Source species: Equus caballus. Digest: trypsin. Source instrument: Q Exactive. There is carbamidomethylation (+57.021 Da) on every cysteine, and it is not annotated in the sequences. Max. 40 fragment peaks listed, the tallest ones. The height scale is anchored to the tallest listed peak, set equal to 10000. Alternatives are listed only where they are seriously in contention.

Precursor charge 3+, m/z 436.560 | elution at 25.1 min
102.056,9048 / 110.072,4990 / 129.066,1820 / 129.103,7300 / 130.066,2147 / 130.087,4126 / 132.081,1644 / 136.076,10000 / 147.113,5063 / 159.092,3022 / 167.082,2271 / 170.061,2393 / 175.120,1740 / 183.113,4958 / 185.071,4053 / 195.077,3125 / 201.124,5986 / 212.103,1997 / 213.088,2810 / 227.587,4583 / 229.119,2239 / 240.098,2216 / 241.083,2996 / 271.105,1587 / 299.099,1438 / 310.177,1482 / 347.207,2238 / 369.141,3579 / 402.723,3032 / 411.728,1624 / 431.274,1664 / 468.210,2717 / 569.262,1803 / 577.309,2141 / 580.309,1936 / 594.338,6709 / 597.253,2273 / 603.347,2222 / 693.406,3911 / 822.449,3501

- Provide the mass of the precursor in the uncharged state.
  1306.658 Da, the result of (m/z minus 1.00728) times 3.

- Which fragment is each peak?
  [(102.056, "E immonium"), (129.103, "y1-H2O"), (130.087, "y1-NH3"), (136.076, "Y immonium"), (147.113, "y1"), (201.124, "internal EV-CO"), (229.119, "internal EV"), (240.098, "b2-H2O"), (241.083, "b2-NH3"), (347.207, "y5++"), (369.141, "b3-H2O"), (402.723, "y6-H2O++"), (411.728, "y6++"), (431.274, "y3"), (468.210, "b4-H2O"), (577.309, "y4-NH3"), (594.338, "y4"), (597.253, "b5-H2O"), (693.406, "y5"), (822.449, "y6")]

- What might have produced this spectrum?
  QEEVEVYRQK [confident]